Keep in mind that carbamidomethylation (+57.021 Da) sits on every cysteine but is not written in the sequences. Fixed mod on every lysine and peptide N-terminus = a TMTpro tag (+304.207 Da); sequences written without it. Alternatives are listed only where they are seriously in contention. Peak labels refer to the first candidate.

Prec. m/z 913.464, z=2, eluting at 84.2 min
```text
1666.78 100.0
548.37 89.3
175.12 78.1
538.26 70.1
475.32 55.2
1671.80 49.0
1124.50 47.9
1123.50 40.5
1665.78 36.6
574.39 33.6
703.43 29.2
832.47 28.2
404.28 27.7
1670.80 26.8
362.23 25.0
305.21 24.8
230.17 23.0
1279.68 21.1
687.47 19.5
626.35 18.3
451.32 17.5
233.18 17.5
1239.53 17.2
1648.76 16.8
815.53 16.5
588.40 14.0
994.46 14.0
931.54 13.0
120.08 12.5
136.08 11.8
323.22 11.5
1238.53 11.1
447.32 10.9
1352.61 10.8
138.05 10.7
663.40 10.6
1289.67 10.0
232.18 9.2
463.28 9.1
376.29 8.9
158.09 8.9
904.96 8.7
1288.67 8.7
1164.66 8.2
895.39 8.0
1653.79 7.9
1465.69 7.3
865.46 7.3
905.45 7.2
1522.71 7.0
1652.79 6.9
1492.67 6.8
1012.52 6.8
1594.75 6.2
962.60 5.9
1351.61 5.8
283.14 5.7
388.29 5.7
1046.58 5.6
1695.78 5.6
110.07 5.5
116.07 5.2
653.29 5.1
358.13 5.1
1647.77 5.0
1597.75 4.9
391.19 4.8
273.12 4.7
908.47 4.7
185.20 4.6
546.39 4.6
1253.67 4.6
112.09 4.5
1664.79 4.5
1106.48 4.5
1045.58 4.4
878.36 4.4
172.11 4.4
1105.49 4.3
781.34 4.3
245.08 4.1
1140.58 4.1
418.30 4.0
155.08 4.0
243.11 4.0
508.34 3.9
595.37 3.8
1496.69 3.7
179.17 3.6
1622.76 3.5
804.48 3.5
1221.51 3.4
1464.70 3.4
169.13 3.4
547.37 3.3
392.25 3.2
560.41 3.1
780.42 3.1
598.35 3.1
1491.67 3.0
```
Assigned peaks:
112.09,immonium R-NH3
120.08,immonium F
158.09,y1-NH3
175.12,y1
273.12,y2-NH3
305.21,intact tag
358.13,int NQD
362.23,b1
391.19,y3
447.32,a2
475.32,b2
538.26,y4
560.41,a3
588.40,b3
653.29,y5
703.43,b4
781.34,y6
804.48,a5
832.47,b5
878.36,y7-NH3
895.39,y7
904.96,parent-NH3++
931.54,b6
994.46,y8
1045.58,b7
1046.58,b7 isotope
1105.49,y9-H2O
1106.48,y9-H2O isotope
1123.50,y9
1124.50,y9 isotope
1221.51,y10-NH3
1238.53,y10
1288.67,b9
1289.67,b9 isotope
1351.61,y11
1464.70,y12
Likeliest peptide: GLIDEVNQDFTN[Deamidated]R
Chance of being right: 99%
Calculated monoisotopic mass: 1824.9178 Da | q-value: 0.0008 | Organism: Homo sapiens | Precursor neutral mass: 1824.913 Da | Order not fixed by the main ion series: T11-N12

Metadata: Sample organism: Homo sapiens. Protease for the digest: trypsin. How were the spectra acquired? On Orbitrap Exploris 480, using HCD.